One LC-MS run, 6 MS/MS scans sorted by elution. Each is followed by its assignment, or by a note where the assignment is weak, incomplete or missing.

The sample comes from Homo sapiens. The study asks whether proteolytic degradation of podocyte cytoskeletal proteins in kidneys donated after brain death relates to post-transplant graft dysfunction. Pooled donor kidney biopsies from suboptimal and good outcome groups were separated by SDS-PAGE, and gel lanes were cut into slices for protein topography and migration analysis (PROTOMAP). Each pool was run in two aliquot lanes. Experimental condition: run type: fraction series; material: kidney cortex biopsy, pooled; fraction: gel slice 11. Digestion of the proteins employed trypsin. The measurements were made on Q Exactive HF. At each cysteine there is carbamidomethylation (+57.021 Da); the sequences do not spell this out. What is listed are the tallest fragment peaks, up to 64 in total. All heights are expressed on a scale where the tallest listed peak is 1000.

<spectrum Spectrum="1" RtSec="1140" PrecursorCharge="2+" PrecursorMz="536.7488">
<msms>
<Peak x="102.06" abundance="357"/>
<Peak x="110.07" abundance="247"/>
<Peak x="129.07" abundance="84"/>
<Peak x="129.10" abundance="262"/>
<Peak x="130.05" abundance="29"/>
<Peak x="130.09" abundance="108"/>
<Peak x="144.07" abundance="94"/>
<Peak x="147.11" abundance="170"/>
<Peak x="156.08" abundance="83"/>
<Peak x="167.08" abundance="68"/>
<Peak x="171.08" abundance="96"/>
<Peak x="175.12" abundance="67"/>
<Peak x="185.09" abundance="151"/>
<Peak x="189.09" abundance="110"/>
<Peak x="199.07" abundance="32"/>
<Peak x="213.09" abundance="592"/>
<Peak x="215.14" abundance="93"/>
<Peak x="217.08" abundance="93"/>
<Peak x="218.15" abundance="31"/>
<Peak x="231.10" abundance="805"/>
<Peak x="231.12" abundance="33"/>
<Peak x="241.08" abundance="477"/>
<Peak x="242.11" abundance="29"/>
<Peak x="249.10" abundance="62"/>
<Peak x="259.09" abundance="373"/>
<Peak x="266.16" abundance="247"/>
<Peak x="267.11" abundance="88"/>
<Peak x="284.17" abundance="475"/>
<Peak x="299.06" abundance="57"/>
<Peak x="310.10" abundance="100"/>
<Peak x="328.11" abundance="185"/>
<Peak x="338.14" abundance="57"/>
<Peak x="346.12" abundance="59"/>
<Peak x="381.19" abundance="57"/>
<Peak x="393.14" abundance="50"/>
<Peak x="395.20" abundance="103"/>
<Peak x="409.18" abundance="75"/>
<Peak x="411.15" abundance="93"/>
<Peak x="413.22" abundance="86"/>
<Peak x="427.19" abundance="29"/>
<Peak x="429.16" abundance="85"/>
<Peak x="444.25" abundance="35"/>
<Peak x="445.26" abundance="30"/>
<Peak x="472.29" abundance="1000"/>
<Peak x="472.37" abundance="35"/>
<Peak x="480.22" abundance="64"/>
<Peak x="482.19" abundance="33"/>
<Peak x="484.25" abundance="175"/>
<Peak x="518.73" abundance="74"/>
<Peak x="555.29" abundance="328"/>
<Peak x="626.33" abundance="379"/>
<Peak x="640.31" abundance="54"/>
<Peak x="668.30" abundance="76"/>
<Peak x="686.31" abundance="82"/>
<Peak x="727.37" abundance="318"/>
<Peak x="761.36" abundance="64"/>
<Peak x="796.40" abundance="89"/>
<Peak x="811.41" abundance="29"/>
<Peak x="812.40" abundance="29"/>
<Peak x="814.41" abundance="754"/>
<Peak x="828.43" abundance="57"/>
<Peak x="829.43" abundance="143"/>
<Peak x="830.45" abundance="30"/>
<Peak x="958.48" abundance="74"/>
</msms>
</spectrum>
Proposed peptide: (ac)-SESTAAAEHK (0.85); else other (0.15)
Explained intensity: 65%
Cleavages seen: 9 of 9
Protein's organism: Homo sapiens
Fragment ions:
231.10,a2
814.41,y8
241.08,b2-H2O
284.17,y2
626.33,y6
259.09,b2
102.06,a1
555.29,y5
727.37,y7
129.10,y1-H2O
110.07,immonium H
266.16,y2-H2O
328.11,b3-H2O
484.25,y4
147.11,y1
189.09,internal-ST
130.09,y1-NH3
395.20,y3-H2O
171.08,internal-ST-H2O
217.08,internal-ES
796.40,y8-H2O
267.11,internal-EH
413.22,y3
429.16,b4-H2O
409.18,internal-AAEH
249.10,internal-EH-H2O
346.12,b3
338.14,internal-AEH
199.07,internal-ES-H2O
130.05,b1

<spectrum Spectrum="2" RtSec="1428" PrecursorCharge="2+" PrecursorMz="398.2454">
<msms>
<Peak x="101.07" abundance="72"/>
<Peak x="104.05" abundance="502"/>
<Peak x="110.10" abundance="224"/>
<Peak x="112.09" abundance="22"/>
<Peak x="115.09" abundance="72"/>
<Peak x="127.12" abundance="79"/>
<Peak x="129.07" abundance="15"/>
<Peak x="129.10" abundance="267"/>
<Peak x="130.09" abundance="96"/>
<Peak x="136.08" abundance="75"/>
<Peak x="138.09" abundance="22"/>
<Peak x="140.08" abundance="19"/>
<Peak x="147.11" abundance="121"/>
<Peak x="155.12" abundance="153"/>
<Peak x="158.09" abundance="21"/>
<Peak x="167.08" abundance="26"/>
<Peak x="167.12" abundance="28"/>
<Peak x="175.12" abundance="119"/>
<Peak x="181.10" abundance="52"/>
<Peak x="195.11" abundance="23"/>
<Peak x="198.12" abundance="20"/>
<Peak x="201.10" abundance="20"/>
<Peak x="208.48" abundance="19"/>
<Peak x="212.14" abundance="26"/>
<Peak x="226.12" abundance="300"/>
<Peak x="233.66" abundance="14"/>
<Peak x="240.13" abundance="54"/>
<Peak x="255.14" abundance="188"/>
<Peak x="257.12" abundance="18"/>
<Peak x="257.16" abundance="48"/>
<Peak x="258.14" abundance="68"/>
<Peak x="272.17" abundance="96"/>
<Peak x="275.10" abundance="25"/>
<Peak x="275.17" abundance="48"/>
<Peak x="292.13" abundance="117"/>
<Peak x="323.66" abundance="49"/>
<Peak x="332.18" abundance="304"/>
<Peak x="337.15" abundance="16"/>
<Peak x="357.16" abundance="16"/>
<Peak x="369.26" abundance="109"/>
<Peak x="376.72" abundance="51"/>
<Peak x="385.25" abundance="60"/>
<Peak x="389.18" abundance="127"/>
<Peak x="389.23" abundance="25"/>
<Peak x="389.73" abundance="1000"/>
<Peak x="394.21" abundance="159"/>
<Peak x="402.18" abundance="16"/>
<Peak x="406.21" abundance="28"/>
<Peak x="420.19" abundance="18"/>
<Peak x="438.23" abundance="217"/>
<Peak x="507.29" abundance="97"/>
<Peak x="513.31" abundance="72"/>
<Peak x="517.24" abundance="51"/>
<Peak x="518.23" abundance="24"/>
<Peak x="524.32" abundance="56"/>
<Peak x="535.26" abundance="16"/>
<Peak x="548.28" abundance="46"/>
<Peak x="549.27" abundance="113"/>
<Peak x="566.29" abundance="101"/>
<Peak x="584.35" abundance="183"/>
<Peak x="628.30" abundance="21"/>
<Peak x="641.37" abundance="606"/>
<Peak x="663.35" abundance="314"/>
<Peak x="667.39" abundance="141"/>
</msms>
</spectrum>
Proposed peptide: (+26)-KGAQLPR (0.90)
Explained intensity: 44%
Cleavages seen: 6 of 6
Protein's organism: Homo sapiens
Fragment ions:
389.73,precursor-NH3^2
641.37,y6
255.14,y2-NH3
584.35,y5
394.21,b4-NH3
155.12,b1
175.12,y1
507.29,b5-NH3
272.17,y2
127.12,a1
101.07,immonium Q
513.31,y4
385.25,y3
524.32,b5
257.16,y4^2
212.14,b2
195.11,b2-NH3
112.09,immonium R-NH3
158.09,y1-NH3
257.12,internal-GAQ
129.07,internal-GA

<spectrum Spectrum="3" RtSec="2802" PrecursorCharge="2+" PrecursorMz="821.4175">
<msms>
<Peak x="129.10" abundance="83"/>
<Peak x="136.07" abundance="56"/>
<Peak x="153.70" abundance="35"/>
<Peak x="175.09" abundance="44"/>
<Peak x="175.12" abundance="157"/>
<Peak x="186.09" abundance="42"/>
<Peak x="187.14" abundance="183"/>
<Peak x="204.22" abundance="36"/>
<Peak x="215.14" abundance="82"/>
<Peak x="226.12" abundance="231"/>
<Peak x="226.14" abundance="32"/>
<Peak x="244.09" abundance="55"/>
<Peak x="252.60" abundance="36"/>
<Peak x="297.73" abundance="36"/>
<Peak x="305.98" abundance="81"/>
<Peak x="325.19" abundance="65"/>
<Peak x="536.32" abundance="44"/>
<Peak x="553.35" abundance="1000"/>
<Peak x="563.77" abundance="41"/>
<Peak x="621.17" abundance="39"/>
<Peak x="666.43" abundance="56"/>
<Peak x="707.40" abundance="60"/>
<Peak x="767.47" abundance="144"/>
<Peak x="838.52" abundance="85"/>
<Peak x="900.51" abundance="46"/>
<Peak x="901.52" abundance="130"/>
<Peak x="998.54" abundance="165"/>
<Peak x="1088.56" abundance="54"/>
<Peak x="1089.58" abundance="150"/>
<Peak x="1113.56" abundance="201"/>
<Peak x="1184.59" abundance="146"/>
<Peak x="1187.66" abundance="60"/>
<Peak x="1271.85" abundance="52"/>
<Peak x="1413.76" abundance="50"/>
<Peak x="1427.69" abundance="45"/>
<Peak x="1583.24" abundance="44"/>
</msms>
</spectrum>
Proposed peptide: none found

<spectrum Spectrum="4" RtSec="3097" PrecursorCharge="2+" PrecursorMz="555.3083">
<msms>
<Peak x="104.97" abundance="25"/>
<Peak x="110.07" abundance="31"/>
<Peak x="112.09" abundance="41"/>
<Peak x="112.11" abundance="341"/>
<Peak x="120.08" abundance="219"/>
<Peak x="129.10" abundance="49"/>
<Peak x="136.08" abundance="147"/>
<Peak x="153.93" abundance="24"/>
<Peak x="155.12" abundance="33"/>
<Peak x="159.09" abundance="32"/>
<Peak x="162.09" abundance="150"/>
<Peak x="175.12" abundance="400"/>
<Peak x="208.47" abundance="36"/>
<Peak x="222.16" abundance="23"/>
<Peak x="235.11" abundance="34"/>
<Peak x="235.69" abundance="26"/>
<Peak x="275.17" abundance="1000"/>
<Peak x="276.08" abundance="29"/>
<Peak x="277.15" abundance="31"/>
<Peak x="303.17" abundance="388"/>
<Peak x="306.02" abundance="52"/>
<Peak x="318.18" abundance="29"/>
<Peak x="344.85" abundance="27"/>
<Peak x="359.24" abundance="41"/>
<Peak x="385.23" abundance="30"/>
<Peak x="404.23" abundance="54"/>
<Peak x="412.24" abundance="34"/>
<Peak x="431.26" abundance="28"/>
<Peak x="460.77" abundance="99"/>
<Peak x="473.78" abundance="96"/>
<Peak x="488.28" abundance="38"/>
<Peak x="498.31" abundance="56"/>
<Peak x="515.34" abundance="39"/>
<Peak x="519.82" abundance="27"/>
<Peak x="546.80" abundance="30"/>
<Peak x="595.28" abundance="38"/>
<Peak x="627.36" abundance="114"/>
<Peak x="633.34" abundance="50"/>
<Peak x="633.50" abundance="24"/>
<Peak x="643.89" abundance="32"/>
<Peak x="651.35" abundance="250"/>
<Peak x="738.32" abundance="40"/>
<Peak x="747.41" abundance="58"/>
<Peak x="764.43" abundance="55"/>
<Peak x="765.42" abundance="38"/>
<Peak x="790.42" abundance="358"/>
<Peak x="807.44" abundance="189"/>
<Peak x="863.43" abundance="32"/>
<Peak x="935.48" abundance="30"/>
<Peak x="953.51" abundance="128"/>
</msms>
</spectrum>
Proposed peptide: (+26)-YLYEIARR (0.80); else other (0.20)
Fragment ions:
275.17,a2
175.12,y1
303.17,b2
790.42,y6-NH3
807.44,y6
162.09,a1
136.08,immonium Y
627.36,y5-NH3
460.77,y7^2
498.31,y4-NH3
404.23,y6^2
112.09,immonium R-NH3
515.34,y4
595.28,b4
277.15,internal-LY
935.48,b7
546.80,precursor-NH3^2
385.23,y3-NH3

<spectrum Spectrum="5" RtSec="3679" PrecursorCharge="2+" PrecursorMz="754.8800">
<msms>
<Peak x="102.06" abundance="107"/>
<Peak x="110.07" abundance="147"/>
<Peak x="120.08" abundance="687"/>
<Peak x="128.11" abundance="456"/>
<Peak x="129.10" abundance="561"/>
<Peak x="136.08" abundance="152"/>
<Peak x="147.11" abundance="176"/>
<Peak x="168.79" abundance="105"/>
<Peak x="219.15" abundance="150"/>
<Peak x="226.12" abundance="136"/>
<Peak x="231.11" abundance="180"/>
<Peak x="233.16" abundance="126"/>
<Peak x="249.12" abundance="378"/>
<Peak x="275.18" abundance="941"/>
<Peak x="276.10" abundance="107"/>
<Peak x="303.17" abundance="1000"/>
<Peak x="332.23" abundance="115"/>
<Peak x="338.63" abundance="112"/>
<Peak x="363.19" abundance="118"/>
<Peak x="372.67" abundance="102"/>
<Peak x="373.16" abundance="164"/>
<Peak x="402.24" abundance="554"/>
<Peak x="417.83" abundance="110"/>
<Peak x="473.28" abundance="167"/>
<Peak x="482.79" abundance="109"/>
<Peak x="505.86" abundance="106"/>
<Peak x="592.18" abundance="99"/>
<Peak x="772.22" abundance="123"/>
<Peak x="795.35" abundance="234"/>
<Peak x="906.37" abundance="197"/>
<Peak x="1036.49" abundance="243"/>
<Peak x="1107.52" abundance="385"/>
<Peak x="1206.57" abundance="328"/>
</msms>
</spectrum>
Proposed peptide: (ac)-LFVALQGCMDKGK (0.85); else other (0.15)
Explained intensity: 66%
Cleavages seen: 6 of 12
Protein's organism: Homo sapiens
Fragment ions:
303.17,b2
275.18,a2
120.08,immonium F
129.10,y1-H2O
402.24,b3
128.11,a1
1107.52,y10
1036.49,y9
795.35,y7
906.37,y8-NH3
147.11,y1
473.28,b4
332.23,y3

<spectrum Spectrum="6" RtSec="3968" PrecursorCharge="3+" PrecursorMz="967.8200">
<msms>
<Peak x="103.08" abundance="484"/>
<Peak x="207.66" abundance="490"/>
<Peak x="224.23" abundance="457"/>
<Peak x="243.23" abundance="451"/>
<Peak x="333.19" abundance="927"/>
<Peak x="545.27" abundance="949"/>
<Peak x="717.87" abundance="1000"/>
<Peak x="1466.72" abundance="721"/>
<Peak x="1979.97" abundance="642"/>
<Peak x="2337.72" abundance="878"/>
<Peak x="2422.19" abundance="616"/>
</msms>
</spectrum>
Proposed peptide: AAQIGAHTLSGACLDPGAFKELFPDWK as its M+1 isotope (0.60); else other (0.40)
Fragment ions:
717.87,y12^2
545.27,y4
333.19,y2
1466.72,b15